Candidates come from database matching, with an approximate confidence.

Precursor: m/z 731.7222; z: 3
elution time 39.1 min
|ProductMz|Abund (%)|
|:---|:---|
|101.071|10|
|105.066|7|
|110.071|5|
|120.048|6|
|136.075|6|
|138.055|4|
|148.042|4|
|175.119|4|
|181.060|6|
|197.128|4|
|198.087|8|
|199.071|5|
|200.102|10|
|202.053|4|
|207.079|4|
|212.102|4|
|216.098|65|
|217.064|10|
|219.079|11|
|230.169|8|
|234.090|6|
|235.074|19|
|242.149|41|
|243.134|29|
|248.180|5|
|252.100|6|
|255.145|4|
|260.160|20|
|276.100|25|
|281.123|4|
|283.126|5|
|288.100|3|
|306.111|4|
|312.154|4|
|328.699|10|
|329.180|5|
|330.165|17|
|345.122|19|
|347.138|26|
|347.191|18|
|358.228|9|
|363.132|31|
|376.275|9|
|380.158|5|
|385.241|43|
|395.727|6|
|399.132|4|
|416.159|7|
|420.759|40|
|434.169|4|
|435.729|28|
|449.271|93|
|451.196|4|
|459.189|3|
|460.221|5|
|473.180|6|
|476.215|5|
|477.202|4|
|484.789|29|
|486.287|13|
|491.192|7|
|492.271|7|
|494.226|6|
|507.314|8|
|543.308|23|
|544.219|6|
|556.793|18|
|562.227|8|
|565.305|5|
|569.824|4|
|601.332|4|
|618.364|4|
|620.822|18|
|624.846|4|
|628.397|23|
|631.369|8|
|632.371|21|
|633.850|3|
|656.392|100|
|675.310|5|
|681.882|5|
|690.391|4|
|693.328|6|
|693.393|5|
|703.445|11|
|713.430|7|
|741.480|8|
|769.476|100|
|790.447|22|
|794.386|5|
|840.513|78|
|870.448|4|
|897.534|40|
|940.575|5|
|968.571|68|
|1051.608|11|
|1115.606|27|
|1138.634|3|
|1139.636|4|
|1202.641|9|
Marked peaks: 376.275 [y1 +K[TMT6plex]], 507.314 [y2 +M], 693.393 [y3 +W], 790.447 [y4 +P], 395.727 [y4++], 618.364 [b4], 870.448 [b6 +HD], 435.729 [b6++], 492.271 [b7++ +L], 556.793 [b8++ +E], 620.822 [b9++ +Q], 101.071 [imm. Q], 110.071 [imm. H], 136.075 [imm. Y], 230.169 [cleaved tag]
Top hit: [TMT6plex]-SVTTHDLEQYPWMK[TMT6plex]
P(correct): 0.75
Lower-ranked matches: anything else - 0.25
Measured neutral mass: 2192.145 Da

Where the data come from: Sample species: Oceanidesulfovibrio marinus. Conditions of this sample: run type: fraction series; strain: CS1; material: cells. Enzymatic digestion was performed using trypsin. Fragmentation: HCD; instrument: Q Exactive Plus.